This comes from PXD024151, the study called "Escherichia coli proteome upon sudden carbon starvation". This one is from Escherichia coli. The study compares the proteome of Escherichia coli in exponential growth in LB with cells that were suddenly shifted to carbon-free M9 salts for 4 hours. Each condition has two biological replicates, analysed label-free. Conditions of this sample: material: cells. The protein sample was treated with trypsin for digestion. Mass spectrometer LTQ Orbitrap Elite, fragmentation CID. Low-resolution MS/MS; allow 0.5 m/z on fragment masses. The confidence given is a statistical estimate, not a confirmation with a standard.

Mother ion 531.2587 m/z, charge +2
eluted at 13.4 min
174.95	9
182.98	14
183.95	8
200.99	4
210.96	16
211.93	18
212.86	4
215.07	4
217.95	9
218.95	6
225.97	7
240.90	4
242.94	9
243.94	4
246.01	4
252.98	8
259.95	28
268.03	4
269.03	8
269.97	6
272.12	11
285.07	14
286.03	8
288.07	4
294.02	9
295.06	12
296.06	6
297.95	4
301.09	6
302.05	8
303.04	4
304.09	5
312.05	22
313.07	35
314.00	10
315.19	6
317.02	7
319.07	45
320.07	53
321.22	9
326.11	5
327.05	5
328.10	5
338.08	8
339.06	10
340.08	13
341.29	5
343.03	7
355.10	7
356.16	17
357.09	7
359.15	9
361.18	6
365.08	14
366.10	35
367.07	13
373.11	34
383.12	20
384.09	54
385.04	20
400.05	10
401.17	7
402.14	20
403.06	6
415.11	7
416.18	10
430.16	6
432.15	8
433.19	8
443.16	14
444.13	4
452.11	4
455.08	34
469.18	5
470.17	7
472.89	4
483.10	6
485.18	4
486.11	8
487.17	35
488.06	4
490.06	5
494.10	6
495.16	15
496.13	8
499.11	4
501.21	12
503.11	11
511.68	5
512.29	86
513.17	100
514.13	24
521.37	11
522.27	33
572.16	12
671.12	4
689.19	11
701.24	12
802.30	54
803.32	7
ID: MQTEAQPTR, 0.98
Monoisotopic mass: 1060.4971 Da
Error: +5.4 ppm
Intensity explained: 19%
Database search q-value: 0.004
Organism: Escherichia coli
Termini: one end was not made by the enzyme
Peak labels:
174.95 y1 +R
373.11 y3 +PT
501.21 y4 +Q
572.16 y5 +A
701.24 y6 +E
802.30 y7 +T
259.95 b2 +MQ
361.18 b3 +T
490.06 b4 +E
689.19 b6 +AQ
355.10 y3-H2O
356.16 y3-NH3
242.94 b2-NH3
343.03 b3-H2O
671.12 b6-H2O
522.27 parent-H2O++
803.32 y7 iso1